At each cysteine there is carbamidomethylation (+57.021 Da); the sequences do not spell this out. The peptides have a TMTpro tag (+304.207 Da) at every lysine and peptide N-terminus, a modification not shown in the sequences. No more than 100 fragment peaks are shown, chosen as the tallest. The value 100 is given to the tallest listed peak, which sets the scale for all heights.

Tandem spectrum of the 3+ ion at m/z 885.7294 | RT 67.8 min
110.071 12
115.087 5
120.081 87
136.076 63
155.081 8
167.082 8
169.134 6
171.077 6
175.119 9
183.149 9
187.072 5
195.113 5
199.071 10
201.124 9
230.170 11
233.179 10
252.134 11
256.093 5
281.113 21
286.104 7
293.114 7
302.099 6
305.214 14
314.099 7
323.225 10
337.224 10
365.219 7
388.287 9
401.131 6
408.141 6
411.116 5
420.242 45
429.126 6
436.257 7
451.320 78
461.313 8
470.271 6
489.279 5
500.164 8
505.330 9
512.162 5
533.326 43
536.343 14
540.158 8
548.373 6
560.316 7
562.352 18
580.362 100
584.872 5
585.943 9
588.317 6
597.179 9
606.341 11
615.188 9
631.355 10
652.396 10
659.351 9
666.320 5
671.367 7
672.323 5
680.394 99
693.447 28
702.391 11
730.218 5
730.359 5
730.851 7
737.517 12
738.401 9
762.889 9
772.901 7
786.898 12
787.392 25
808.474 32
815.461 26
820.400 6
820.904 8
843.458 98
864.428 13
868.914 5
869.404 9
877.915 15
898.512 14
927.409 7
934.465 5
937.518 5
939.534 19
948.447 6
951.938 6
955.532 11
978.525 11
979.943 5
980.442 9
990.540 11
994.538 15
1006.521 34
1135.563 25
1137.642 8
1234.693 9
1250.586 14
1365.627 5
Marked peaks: 580.362 -> y2; 680.394 -> b3; 843.458 -> b4; 120.081 -> imm(F); 451.320 -> y1; 136.076 -> imm(Y); 420.242 -> b1; 533.326 -> b2; 1006.521 -> b5; 808.474 -> y4; 693.447 -> y3; 815.461 -> a4; 1135.563 -> b6; 562.352 -> y2-H2O; 994.538 -> y6; 1250.586 -> b7; 305.214 -> intact tag; 978.525 -> a5; 652.396 -> a3; 505.330 -> a2; 293.114 -> int. YE; 302.099 -> int. GED; 408.141 -> int. YED; 187.072 -> int. EG; 1365.627 -> b8; 937.518 -> y5
Sequence: DIFYYEDDS(+79.97)EGEDIEK (0.90)
Mods: phosphorylation on S9 | Calculated mass: 2654.1810 Da | Error: -5.5 ppm | Backbone bonds with an ion: 14 of 15 | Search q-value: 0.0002 | Protein: Transcription termination factor 1 (TTF1, Q15361) | Location: 864-879 | Organism: Homo sapiens

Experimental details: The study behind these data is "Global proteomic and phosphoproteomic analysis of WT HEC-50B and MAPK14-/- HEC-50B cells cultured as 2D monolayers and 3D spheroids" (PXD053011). The sample derives from Homo sapiens. Enzymatic digestion was performed using trypsin. For these measurements the instrument was Orbitrap Exploris 480 and fragmentation was done by HCD.